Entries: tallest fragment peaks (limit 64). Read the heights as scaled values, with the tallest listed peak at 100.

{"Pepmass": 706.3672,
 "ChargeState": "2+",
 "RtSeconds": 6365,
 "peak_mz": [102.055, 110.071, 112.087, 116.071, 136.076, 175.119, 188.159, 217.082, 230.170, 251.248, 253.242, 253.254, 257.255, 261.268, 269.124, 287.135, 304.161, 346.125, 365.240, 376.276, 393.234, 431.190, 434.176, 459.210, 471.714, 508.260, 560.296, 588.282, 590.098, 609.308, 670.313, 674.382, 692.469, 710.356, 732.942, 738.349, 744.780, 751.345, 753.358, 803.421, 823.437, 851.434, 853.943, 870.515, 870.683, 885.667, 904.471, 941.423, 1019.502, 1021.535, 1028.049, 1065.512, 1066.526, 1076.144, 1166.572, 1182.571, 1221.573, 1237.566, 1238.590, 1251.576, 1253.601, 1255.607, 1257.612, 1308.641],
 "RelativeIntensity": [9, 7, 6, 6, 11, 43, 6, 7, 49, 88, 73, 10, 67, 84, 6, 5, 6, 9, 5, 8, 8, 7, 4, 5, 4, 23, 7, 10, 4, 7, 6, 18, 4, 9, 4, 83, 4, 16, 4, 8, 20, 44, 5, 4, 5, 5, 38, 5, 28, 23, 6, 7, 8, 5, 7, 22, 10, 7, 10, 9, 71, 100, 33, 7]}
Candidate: (+229.16)-YDTEILGSER, probability 99%
Modified residues: a TMT 6/10/11-plex tag on the N-terminus | Formula: C58[13C]4H99N14[15N]O22 | Mass error: +0.3 ppm | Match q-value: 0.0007 | Protein match: Outer dense fiber protein 2 (MGAL_10B014479, A0A8B6FSY5) | Species: Mytilus galloprovincialis | Neutral mass: 1410.720 Da
Peaks accounted for:
y(1): 175.119
y(2): 304.161
y(6): 674.382
y(7): 803.421
y(8): 904.471
y(9): 1019.502
b(1): 393.234
b(2): 508.260
b(3): 609.308
b(4): 738.349
b(5): 851.434
b(7): 1021.535
y(2)-17: 287.135
y(4)-17: 431.190
a(1): 365.240
a(4): 710.356
a(5): 823.437
int DTE: 346.125
int DTEI: 459.210
imm. E: 102.055
imm. R-17: 112.087
imm. Y: 136.076
intact tag: 230.170

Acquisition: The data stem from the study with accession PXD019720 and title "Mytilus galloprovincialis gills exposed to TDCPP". The sample was prepared from Mytilus galloprovincialis. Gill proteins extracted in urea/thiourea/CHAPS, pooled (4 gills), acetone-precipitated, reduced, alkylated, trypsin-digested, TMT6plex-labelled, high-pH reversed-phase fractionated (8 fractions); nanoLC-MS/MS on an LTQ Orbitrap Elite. The sample: run type: fraction series; material: gills; mixed conditions: control, solvent control (acetone) and TDCPP 10 µg/L at 7 and 28 days; extract: high pH reversed-phase peptide fraction; fraction: fraction 1. The digestion used trypsin. Mass spectrometer used: LTQ Orbitrap Elite.